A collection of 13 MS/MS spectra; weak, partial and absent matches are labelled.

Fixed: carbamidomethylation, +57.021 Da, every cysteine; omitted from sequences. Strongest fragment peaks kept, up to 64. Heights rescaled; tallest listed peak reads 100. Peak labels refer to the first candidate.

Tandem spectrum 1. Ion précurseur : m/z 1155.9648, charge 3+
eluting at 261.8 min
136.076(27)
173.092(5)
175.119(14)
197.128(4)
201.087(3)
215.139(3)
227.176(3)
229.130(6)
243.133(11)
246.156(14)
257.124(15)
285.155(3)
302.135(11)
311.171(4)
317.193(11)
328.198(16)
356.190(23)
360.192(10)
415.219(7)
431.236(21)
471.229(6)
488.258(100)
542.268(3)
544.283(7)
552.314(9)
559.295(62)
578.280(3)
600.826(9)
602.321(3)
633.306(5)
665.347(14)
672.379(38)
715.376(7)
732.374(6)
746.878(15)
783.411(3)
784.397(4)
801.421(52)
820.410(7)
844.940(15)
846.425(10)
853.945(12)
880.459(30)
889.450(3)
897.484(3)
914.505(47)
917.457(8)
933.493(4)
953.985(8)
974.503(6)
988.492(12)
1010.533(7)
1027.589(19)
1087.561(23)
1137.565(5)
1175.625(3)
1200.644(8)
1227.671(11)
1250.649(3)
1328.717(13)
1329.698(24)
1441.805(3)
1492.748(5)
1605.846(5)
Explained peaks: imm Y (136.076) | internal-TA (173.092) | y1+ (175.119) | internal-PV (197.128) | internal-AE (201.087) | internal-LT (215.139) | internal-IL (227.176) | y2-NH3+ (229.130) | internal-LE (243.133) | y2+ (246.156) | internal-NAA (257.124) | internal-GVGA (285.155) | internal-TAE (302.135) | y3+ (317.193) | internal-LAGN (356.190) | internal-PVY (360.192) | internal-LTAE (415.219) | y4+ (431.236) | y5-NH3+ (471.229) | y5+ (488.258) | y6-NH3+ (542.268) | y6+ (559.295) | internal-PVYMAA (633.306) | y7+ (672.379) | y8-H2O+ (783.411) | y8-NH3+ (784.397) | y8+ (801.421) | y9-NH3+ (897.484) | y9+ (914.505) | y10+ (1027.589) | y12+ (1227.671) | y13+ (1328.717) | y14+ (1441.805)
Shortlist:
1) [+43.0058]-KYRIGVGAPVYMAAVLEYLTAEILELAGNAAR - 90%
Elemental formula: C157H253N41O45S
Theoretical neutral mass: 3464.8490 Da
Precursor mass error: +6.8 ppm
Neutral mass: 3464.873 Da

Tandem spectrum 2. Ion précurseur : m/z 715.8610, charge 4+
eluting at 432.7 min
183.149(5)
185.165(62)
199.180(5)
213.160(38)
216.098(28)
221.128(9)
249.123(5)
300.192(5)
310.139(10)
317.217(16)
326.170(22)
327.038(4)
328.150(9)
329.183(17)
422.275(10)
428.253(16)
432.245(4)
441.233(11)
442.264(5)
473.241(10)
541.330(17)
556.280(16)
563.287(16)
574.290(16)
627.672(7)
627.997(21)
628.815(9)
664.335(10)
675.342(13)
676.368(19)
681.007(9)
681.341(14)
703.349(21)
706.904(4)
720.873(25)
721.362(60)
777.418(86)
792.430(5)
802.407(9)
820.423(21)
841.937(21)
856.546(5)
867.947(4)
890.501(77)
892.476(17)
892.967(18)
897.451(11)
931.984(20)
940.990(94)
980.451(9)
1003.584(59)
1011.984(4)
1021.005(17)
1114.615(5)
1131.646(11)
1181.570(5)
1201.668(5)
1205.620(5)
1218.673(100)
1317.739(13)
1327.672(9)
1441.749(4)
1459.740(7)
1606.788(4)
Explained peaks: a2+ (183.149) | internal-FT-CO (221.128) | internal-FT (249.123) | internal-PTE-H2O (310.139) | b3+ (326.170) | internal-PTE (328.150) | y3+ (422.275) | internal-PTEI (441.233) | b4+ (473.241) | b5-H2O+ (556.280) | b5+ (574.290) | y16+++ (627.672) | y10++ (628.815) | y11++ (664.335) | y17+++ (681.007) | y17+++ 13C (681.341) | b6-H2O+ (703.349) | y12++ (720.873) | b6+ (721.362) | y13++ (777.418) | a7+ (792.430) | b7-H2O+ (802.407) | b7+ (820.423) | y14++ (841.937) | y15++ (892.476) | y16-H2O++ (931.984) | y16++ (940.990) | b8+ (980.451) | y17-H2O++ (1011.984) | y17++ (1021.005) | y11+ (1327.672)
Shortlist:
1) PLDFTFVCPTEIIAFSDRAEEFKK - 99%
Elemental formula: C132H198N30O39S
Theoretical neutral mass: 2859.4153 Da
Precursor mass error: -0.1 ppm
Neutral mass: 2859.415 Da

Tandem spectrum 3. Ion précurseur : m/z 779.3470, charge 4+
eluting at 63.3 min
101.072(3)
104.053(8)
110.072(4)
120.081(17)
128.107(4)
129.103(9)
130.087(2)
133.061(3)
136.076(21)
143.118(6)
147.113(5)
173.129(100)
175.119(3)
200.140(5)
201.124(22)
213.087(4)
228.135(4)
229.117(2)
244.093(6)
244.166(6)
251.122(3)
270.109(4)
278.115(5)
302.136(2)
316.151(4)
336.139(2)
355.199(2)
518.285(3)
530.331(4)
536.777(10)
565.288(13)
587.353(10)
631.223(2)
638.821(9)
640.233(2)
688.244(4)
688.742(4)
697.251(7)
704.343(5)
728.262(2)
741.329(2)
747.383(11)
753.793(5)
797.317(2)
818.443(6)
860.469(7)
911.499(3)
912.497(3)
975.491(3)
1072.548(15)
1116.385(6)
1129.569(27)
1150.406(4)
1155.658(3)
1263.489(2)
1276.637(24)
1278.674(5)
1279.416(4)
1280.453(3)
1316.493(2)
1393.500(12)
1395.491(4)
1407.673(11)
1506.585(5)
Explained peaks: imm Q (101.072) | imm M (104.053) | imm H (110.072) | imm F (120.081) | y1-H2O+ (129.103) | y1-NH3+ (130.087) | imm Y (136.076) | y1+ (147.113) | a2+ (173.129) | internal-NI-CO (200.140) | b2+ (201.124) | internal-PD (213.087) | internal-NI (228.135) | internal-LD (229.117) | internal-DQ (244.093) | internal-GPD (270.109) | internal-YN (278.115) | b3+ (316.151) | internal-MFG (336.139) | y5+ (530.331) | y10++ (536.777) | y11++ (565.288) | y6+ (587.353) | y12++ (638.821) | y13++ (704.343) | y7+ (747.383) | b14++ (797.317) | y8+ (860.469) | y9+ (975.491) | y10+ (1072.548) | y11+ (1129.569) | y12+ (1276.637) | y13+ (1407.673)
Shortlist:
1) SLDQTDMHGDSEYNIMFGPDICGPGTKK via the M+1 peak - 90%
Elemental formula: C131H201N35O47S3
Theoretical neutral mass: 3112.3576 Da
Neutral mass: 3113.359 Da (M+1 peak)

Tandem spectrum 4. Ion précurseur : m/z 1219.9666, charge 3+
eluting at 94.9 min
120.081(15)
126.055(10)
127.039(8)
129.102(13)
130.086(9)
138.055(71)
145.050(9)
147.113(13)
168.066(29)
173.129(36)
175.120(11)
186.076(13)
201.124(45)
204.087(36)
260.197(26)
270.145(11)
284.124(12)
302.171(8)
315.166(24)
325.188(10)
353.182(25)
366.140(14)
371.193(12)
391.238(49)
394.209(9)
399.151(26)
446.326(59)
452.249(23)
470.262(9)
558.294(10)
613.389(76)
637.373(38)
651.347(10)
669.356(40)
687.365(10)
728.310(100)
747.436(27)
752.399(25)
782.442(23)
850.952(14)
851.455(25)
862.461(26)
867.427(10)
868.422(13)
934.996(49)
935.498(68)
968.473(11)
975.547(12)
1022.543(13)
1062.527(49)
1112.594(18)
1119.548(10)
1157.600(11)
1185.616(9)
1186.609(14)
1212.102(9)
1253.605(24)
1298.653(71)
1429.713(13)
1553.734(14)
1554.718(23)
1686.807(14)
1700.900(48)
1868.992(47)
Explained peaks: imm F (120.081) | a2+ (173.129) | y1+ (175.120) | b2+ (201.124) | internal-PAT (270.145) | internal-PAD (284.124) | b3+ (302.171) | internal-SVQ (315.166) | b4-H2O+ (371.193) | internal-PADD (399.151) | b5-H2O+ (470.262) | b7-H2O+ (669.356) | b7+ (687.365) | y7+ (747.436) | b8-H2O+ (782.442) | y16++ (850.952) | y16++ 13C (851.455) | y8+ (862.461) | y18++ (934.996) | y18++ 13C (935.498) | y9+ (975.547) | y10+ (1112.594) | y25++ (1298.653) | y27++ (1429.713) | y16+ (1700.900) | y18+ (1868.992)
Shortlist:
1) SITSVQAIYVPADDLTDPAPATTFAHLDATTVLSR - 90%
Elemental formula: C162H257N41O55
Theoretical neutral mass: 3656.8574 Da
Precursor mass error: +5.6 ppm
Neutral mass: 3656.878 Da

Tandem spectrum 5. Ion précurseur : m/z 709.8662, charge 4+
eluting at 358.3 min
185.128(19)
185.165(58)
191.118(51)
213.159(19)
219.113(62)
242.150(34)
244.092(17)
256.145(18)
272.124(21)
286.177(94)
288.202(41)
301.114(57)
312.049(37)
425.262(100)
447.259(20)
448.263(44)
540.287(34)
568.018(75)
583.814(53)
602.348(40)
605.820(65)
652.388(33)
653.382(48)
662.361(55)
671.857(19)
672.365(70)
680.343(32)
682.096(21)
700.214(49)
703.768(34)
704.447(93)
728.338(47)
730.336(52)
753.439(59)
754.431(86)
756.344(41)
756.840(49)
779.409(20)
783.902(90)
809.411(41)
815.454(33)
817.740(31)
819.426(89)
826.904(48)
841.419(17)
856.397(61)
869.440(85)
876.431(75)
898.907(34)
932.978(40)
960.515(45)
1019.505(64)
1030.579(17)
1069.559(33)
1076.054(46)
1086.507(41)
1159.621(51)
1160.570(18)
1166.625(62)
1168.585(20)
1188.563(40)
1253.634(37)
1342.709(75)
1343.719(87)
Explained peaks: internal-VDG (272.124) | b3+ (286.177) | y2+ (288.202) | internal-DGQ (301.114) | y3+ (425.262) | y4+ (540.287) | y10++ (583.814) | y5+ (653.382) | y6+ (754.431) | y21+++ (779.409) | y15++ (809.411) | y22+++ (817.740) | b16-NH3++ (826.904) | y7+ (869.440) | y18++ (1019.505) | y9+ (1069.559) | y19++ (1076.054) | y10+ (1166.625) | y21++ (1168.585) | y11+ (1253.634)
Shortlist:
1) TALVDGQIFCLHGGLSPSIDTLDHIR via the M+1 peak - 80%
2) TALVDGQ[+0.9840]IFCLHGGLSPSIDTLDHIR - 5%
Neutral mass: 2835.436 Da (M+1 peak)

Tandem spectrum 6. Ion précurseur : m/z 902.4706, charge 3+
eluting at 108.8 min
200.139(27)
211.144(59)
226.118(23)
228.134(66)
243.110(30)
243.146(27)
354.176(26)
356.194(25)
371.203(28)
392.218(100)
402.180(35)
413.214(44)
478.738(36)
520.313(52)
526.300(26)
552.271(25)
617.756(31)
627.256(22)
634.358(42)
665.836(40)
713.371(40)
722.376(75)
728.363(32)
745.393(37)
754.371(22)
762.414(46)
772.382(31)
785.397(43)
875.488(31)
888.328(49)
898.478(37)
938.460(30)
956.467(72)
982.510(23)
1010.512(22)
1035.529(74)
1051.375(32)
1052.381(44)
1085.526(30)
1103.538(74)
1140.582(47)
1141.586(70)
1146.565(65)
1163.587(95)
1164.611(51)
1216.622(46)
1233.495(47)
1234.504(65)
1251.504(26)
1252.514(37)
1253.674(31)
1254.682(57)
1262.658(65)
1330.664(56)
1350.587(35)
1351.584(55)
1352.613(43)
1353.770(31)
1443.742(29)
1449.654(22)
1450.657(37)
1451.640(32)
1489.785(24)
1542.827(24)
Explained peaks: internal-LN-CO (200.139) | internal-PL (211.144) | internal-LN (228.134) | internal-QN (243.110) | internal-NK (243.146) | internal-IQN (356.194) | internal-QNK (371.203) | y3+ (392.218) | internal-QCI (402.180) | b9++ (478.738) | y4+ (520.313) | b10++ (552.271) | y5+ (634.358) | b12++ (665.836) | b13-H2O++ (713.371) | b13++ (722.376) | y12++ (745.393) | y6+ (762.414) | b9-H2O+ (938.460) | b9+ (956.467) | y8+ (1035.529) | b10-H2O+ (1085.526) | b10+ (1103.538) | y9-NH3+ (1146.565) | y9+ (1163.587) | b11+ (1216.622) | y10+ (1262.658) | b12+ (1330.664) | b13+ (1443.742) | y12+ (1489.785) | b14+ (1542.827)
Shortlist:
1) EVKGDLENAFLNLVQCIQNKPLY - 99%
Elemental formula: C121H193N31O37S
Theoretical neutral mass: 2704.3894 Da
Precursor mass error: +0.2 ppm
Neutral mass: 2704.390 Da

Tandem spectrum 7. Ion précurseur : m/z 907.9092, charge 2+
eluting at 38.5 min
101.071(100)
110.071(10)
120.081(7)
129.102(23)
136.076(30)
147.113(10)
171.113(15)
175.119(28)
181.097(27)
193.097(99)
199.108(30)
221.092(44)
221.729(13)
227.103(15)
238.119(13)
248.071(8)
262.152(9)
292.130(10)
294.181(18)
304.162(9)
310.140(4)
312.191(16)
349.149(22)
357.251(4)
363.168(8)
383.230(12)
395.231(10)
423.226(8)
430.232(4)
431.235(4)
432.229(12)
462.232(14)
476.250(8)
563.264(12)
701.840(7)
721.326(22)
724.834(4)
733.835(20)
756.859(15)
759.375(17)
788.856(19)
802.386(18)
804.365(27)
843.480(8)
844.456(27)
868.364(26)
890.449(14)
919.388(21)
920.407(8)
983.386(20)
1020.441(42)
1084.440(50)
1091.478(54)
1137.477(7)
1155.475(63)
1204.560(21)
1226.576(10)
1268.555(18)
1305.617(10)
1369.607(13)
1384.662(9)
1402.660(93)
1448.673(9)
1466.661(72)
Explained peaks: imm Q (101.071) | imm Y (136.076) | internal-PT-CO (171.113) | y1+ (175.119) | internal-PT-H2O (181.097) | a2+ (193.097) | internal-PT (199.108) | b2+ (221.092) | internal-YQ (292.130) | internal-PTL-H2O (294.181) | y2+ (304.162) | internal-PTL (312.191) | b3+ (349.149) | internal-PTLA (383.230) | y4+ (563.264) | y6+ (721.326) | y13-H2O++ (724.834) | y13++ (733.835) | y14-H2O++ (788.856) | y7-CH4SO+ (804.365) | y7+ (868.364) | y8-CH4SO+ (919.388) | y8+ (983.386) | y9-CH4SO+ (1020.441) | y9+ (1084.440) | y10-CH4SO+ (1091.478) | y10+ (1155.475) | y11-CH4SO+ (1204.560) | y11+ (1268.555) | y12-CH4SO+ (1305.617) | y12+ (1369.607) | y13-CH4SO+ (1402.660) | y13+ (1466.661)
Shortlist:
1) GYQPTLATDM[+15.9949]GTMQER - 99%
Elemental formula: C74H119N21O28S2
Theoretical neutral mass: 1813.7975 Da
Precursor mass error: +3.5 ppm
Neutral mass: 1813.804 Da

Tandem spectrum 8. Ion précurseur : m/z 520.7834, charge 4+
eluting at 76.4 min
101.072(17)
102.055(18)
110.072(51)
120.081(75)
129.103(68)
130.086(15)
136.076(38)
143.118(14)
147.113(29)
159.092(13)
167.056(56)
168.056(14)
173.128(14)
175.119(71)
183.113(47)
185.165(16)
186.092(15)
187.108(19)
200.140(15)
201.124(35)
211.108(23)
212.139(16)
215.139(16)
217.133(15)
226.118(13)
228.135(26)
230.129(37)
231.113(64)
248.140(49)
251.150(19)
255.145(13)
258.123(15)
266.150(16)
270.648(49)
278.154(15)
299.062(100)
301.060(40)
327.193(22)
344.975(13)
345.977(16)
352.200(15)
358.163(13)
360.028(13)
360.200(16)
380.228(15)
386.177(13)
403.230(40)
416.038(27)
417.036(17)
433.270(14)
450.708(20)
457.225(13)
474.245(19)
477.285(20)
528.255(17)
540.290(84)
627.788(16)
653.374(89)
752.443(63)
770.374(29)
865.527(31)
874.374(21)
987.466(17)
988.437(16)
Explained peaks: imm E (102.055) | imm H (110.072) | y1+ (175.119) | a2+ (200.140) | b2-NH3+ (211.108) | b2+ (228.135) | y4++ (270.648) | y5++ (327.193) | internal-IED (358.163) | y3+ (403.230) | y7++ (433.270) | y4+ (540.290) | y5+ (653.374) | y6+ (752.443) | y7+ (865.527)
Shortlist:
1) LNSGEDKIEDILVLHLDR via the M+1 peak - 90%
Elemental formula: C90H151N25O31
Theoretical neutral mass: 2078.1008 Da
Neutral mass: 2079.104 Da (M+1 peak)

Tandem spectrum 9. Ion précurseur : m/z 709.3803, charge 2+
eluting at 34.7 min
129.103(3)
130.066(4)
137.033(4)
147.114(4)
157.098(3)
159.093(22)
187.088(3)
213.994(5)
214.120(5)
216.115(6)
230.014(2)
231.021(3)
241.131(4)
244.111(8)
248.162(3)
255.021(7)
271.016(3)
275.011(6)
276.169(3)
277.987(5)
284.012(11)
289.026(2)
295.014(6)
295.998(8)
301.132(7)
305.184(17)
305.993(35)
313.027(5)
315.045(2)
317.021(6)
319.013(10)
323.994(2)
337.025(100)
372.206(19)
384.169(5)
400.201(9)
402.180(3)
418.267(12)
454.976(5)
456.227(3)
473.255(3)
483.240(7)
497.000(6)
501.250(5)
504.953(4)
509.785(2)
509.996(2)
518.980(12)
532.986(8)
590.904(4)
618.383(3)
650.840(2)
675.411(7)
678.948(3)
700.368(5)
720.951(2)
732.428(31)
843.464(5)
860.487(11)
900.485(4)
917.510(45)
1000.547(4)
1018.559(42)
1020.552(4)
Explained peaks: a2+ (129.103) | y1+ (147.114) | b2+ (157.098) | imm W (159.093) | b3+ (214.120) | internal-GW-CO (216.115) | internal-GW (244.111) | y2+ (248.162) | internal-GGW (301.132) | y3+ (305.184) | a4+ (372.206) | b4+ (400.201) | internal-GGWT (402.180) | y4+ (418.267) | a5+ (473.255) | b5-H2O+ (483.240) | b5+ (501.250) | y11++ (509.785) | y6+ (618.383) | y14-H2O++ (650.840) | y7+ (675.411) | precursor-H2O++ (700.368) | y8+ (732.428) | y9-NH3+ (843.464) | y9+ (860.487) | y10-NH3+ (900.485) | y10+ (917.510) | y11-H2O+ (1000.547) | y11+ (1018.559)
Shortlist:
1) VGGWTGQGGSILGTK - 99%
Elemental formula: C62H100N18O20
Theoretical neutral mass: 1416.7361 Da
Precursor mass error: +7.0 ppm
Neutral mass: 1416.746 Da

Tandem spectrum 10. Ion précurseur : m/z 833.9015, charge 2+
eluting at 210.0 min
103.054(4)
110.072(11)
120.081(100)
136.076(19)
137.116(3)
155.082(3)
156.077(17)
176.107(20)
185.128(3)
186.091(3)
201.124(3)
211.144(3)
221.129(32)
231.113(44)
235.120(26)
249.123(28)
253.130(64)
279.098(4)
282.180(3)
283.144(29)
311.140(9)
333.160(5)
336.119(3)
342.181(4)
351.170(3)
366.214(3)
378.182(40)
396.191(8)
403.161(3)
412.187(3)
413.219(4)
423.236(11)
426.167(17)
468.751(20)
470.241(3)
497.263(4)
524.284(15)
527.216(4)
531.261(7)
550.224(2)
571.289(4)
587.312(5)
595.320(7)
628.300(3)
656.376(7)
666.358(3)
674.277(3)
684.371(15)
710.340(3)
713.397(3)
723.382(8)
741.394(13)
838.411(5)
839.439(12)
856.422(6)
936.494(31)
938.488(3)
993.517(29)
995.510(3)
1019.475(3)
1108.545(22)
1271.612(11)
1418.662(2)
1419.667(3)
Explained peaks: imm H (110.072) | imm F (120.081) | imm Y (136.076) | internal-GP (155.082) | y1+ (156.077) | internal-LP (211.144) | a2+ (221.129) | b2-H2O+ (231.113) | y2-H2O+ (235.120) | b2+ (249.123) | y2+ (253.130) | internal-YD (279.098) | internal-FY-CO (283.144) | internal-FY (311.140) | internal-YDG (336.119) | internal-PPF (342.181) | y3+ (366.214) | b3-H2O+ (378.182) | b3+ (396.191) | internal-TFY (412.187) | internal-PPFA (413.219) | y4+ (423.236) | internal-FYD (426.167) | y9++ (468.751) | y10++ (497.263) | y5+ (524.284) | internal-TFYD (527.216) | internal-PPFATG (571.289) | y6+ (595.320) | b5+ (674.277) | y8+ (839.439) | y9+ (936.494) | y10+ (993.517) | y11+ (1108.545) | y12+ (1271.612)
Shortlist:
1) FTFYDGPPFATGLPH - 99%
Elemental formula: C82H107N17O21
Theoretical neutral mass: 1665.7827 Da
Precursor mass error: +3.4 ppm
Neutral mass: 1665.788 Da

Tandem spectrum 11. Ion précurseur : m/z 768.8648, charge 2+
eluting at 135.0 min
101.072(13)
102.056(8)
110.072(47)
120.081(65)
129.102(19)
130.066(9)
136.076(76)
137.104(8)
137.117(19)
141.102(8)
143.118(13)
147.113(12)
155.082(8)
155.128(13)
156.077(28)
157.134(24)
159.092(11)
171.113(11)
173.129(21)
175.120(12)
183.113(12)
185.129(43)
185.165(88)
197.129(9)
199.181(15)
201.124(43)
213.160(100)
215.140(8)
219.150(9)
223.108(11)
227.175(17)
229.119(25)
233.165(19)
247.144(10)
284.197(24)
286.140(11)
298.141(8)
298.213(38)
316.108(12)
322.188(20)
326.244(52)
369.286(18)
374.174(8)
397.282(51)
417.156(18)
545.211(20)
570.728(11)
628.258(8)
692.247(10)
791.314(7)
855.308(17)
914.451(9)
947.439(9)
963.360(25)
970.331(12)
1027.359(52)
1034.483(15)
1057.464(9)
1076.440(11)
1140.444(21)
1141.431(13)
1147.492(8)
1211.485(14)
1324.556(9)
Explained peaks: imm H (110.072) | imm Y (136.076) | internal-LG-CO (143.118) | y1+ (156.077) | internal-LA-CO (157.134) | internal-LG (171.113) | internal-LA (185.129) | a2+ (185.165) | internal-IL-CO (199.181) | b2+ (213.160) | internal-IL (227.175) | internal-LGD (286.140) | internal-ILA (298.213) | y2+ (316.108) | b3+ (326.244) | a4+ (369.286) | b4+ (397.282) | y3+ (417.156) | y5+ (545.211) | y10++ (570.728) | y6+ (692.247) | y7-CH4SO+ (791.314) | y7+ (855.308) | y9-CH4SO+ (963.360) | y8+ (970.331) | y9+ (1027.359) | y10-CH4SO+ (1076.440) | y10+ (1140.444) | y11+ (1211.485) | y12+ (1324.556)
Shortlist:
1) VILALGDYM[+15.9949]GATCH - 99%
Elemental formula: C66H105N17O21S2
Theoretical neutral mass: 1535.7112 Da
Precursor mass error: +2.5 ppm
Neutral mass: 1535.715 Da

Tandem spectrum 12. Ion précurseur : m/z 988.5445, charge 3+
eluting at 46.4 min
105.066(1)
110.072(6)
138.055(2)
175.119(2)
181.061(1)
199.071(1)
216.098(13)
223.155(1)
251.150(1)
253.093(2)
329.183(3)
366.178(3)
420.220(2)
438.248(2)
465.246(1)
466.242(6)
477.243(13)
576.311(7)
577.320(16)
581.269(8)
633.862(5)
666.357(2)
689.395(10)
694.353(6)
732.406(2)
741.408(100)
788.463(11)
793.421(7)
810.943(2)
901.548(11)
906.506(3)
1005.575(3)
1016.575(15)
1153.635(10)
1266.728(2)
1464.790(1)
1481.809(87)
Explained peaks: imm H (110.072) | y1+ (175.119) | internal-EKA (329.183) | internal-IHD (366.178) | y4+ (420.220) | internal-HDIV (465.246) | y5+ (477.243) | y6+ (576.311) | y11++ (577.320) | y12++ (633.862) | y7+ (689.395) | y8+ (788.463) | y9+ (901.548) | y10+ (1016.575) | y11+ (1153.635) | y12+ (1266.728)
Shortlist:
1) PVEKALRDAKM[+15.9949]DKAKIHDIVLVGGSTR - 90%
Elemental formula: C128H223N39O39S
Theoretical neutral mass: 2962.6386 Da
Precursor mass error: -9.1 ppm
Neutral mass: 2962.612 Da

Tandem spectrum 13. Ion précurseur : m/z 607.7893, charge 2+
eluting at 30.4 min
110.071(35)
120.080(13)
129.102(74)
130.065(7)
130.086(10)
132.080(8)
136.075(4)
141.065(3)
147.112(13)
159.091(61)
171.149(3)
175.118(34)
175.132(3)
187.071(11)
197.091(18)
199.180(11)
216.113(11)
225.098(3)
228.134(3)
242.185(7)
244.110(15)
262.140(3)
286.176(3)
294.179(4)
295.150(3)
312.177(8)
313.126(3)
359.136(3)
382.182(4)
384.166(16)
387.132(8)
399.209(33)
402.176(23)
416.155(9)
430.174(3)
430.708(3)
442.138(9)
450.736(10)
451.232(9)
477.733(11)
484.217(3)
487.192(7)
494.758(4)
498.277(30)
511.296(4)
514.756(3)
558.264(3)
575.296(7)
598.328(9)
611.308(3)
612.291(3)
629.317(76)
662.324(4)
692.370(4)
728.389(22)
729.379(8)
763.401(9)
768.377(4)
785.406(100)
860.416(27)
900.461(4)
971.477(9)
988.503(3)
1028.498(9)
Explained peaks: imm H (110.071) | imm W (159.091) | y1+ (175.118) | b2+ (187.071) | internal-GW-CO (216.113) | internal-SH (225.098) | internal-GW (244.110) | y2-NH3+ (295.150) | y2+ (312.177) | internal-N[+0.9840]GW (359.136) | y3-NH3+ (382.182) | y3+ (399.209) | a4+ (402.176) | internal-N[+0.9840]GWG (416.155) | b4+ (430.174) | y8-NH3++ (477.733) | b5+ (487.192) | y4+ (498.277) | y9++ (514.756) | y5-H2O+ (611.308) | y5-NH3+ (612.291) | y5+ (629.317) | y6+ (728.389) | y7-NH3+ (768.377) | y7+ (785.406) | y8+ (971.477) | y9+ (1028.498)
Shortlist:
1) AN[+0.9840]GWGVMVSHR - 99%
Elemental formula: C52H79N17O15S
Theoretical neutral mass: 1213.5662 Da
Precursor mass error: -1.8 ppm
Neutral mass: 1213.564 Da

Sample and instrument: The sample material stems from Homo sapiens. MS/MS fragmentation: HCD.